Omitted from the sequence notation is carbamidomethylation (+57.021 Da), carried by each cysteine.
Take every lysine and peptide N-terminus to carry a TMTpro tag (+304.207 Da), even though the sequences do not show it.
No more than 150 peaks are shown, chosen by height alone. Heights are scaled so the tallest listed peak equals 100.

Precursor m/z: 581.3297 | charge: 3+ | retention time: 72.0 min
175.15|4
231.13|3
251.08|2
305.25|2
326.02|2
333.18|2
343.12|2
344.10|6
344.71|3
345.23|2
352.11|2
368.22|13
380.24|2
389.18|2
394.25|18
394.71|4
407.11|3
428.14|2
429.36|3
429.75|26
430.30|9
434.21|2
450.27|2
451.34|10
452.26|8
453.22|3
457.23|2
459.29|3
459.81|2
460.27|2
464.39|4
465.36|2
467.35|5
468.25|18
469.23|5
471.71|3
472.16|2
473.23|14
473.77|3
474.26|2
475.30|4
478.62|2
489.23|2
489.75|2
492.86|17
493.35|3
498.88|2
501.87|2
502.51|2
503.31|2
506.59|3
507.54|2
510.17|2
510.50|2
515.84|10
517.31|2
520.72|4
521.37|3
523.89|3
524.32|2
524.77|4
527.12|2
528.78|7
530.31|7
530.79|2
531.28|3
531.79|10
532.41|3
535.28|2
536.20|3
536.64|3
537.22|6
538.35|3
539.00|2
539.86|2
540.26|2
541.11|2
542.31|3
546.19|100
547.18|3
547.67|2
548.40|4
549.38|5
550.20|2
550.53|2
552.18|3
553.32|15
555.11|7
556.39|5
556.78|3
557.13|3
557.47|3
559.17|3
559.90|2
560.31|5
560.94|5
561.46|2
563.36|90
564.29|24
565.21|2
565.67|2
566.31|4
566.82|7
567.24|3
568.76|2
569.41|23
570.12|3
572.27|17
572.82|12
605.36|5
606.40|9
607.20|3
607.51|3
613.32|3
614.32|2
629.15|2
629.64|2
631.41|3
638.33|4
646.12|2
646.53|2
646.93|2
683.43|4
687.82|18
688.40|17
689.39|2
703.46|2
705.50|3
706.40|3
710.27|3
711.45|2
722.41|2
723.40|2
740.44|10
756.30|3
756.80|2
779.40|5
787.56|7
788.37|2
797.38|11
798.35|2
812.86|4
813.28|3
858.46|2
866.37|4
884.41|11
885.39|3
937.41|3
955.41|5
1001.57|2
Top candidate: AVGVGVASGGTDVHLV (confident)
Elemental formula: C70[13C]7H129N19[15N]2O24 | Error: -1.3 ppm | Cleavages seen: 12 of 15 | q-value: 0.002 | From protein: Serine hydroxymethyltransferase (glyA, A0A291QG22) | Location: 307-322 | Protein's organism: Streptomyces formicae | Measured neutral mass: 1740.967 Da | Cleavage: one end was not made by the enzyme | Residues whose order the peaks leave open: A1-V2, T11-D12, L15-V16
Annotation: 231.13 [y2+]; 368.22 [y3+]; 394.25 [b6++]; 429.75 [b7++]; 467.35 [y4+]; 473.23 [b8++]; 475.30 [b2+]; 492.86 [b9-H2O++]; 532.41 [b3+]; 572.27 [b11-H2O++ or b11-NH3++]; 631.41 [b4+]; 683.43 [y6+]; 687.82 [b13++]; 688.40 [b5+]; 689.39 [b5+ isotope]; 740.44 [y7+]; 787.56 [b6+]; 788.37 [b6+ isotope]; 797.38 [y8+]; 798.35 [y8+ isotope]; 858.46 [b7+]; 884.41 [y9+]; 885.39 [y9+ isotope]; 955.41 [y10+]

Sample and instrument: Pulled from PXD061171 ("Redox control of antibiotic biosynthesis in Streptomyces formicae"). Organism of origin: Streptomyces formicae. The sample: material: whole-cell biomass; medium: SFM agar; time: 5 days growth. Proteolysis was carried out with trypsin. Instrument: Orbitrap Eclipse; fragmentation: CID. Expect fragment mass errors of up to 0.5 m/z.